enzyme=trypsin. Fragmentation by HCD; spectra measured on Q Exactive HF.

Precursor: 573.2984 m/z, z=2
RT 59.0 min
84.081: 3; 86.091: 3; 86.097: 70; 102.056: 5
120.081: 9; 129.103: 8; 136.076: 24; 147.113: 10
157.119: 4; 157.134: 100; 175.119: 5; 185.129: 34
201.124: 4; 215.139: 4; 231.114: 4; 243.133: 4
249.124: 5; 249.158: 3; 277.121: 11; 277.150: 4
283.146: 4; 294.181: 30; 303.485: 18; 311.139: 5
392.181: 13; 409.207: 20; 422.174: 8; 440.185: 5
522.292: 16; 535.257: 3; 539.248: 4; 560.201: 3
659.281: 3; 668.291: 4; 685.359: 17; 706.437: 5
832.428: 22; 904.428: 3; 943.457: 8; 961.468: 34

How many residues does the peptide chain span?
The peptide has 9 residues.

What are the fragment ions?
147.11 [y1+ +K] | 294.18 [y2+ +F] | 409.21 [y3+ +D] | 522.29 [y4+ +L] | 685.36 [y5+ +Y] | 832.43 [y6+ +F] | 961.47 [y7+ +E] | 185.13 [b2+ +AI] | 129.10 [y1-H2O+] | 392.18 [y3-NH3+] | 943.46 [y7-H2O+] | 157.13 [a2+] | 215.14 [internal-IE-CO] | 243.13 [internal-IE] | 249.12 [internal-EF-CO] | 277.12 [internal-EF] | 283.15 [internal-FY-CO] | 311.14 [internal-FY] | 422.17 [internal-EFY-H2O] | 440.19 [internal-EFY] | 539.25 [internal-FYLD] | 84.08 [immonium K-NH3] | 86.10 [immonium L/I] | 102.06 [immonium E] | 120.08 [immonium F] | 136.08 [immonium Y]

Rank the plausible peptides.
AIEFYLDFK
How sure: 99%
Other candidates: -

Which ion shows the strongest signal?
At m/z 157.134: a2+, corresponding to the first 2 residues (AI), charge 1+, minus CO.

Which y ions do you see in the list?
y1, y2, y3, y4, y5, y6 and y7.

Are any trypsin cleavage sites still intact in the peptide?
The peptide contains none.